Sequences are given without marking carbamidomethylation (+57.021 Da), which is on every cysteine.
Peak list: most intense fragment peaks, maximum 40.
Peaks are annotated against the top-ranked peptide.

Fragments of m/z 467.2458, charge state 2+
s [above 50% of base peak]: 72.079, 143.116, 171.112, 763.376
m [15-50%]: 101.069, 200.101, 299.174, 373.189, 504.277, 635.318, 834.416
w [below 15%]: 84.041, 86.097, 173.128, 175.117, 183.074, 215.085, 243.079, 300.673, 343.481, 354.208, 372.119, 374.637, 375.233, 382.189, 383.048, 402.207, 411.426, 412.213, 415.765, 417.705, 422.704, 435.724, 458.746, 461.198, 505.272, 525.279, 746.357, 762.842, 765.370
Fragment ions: Imm-V (72.079), Imm-L/I (86.097), Imm-Q (101.069), a2 (143.116), b2 (171.112), y1 (175.117), int. AQ (200.101), b3 (299.174), y6-H2O^2 (373.189), y3 (375.233), y6^2 (382.189), y7^2 (417.705), y4 (504.277), y5 (635.318), y6-NH3 (746.357), y6 (763.376), y7 (834.416)
Suggested sequence: VAQMESLR 0.99
Formula: C38H68N12O13S; Monoisotopic mass: 932.4750 Da; Mass error: +2.2 ppm; Matched intensity: 78%; Bonds covered: 6 of 7; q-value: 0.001; From protein: Thioredoxin (trxA, I3R404); Residues: 93-100; Order not fixed by the main ion series: S6-L7

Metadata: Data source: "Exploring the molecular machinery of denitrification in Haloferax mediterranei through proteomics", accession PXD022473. The sample comes from Haloferax mediterranei ATCC 33500. Conditions of this sample: strain: R-4 (ATCC 33500); material: membrane fraction (detergent micelles); genotype: wild type; treatment: anaerobic with 50 mM nitrate (denitrifying); time: 6 days anaerobic incubation; medium: 20% salt water with 0.5% yeast extract; extract: Triton X-100 solubilised membrane proteins; method: reversed-phase peptide LC, positive ESI QTOF, Auto MS/MS. Digestion of the proteins employed trypsin. The peptide ions were fragmented by CID.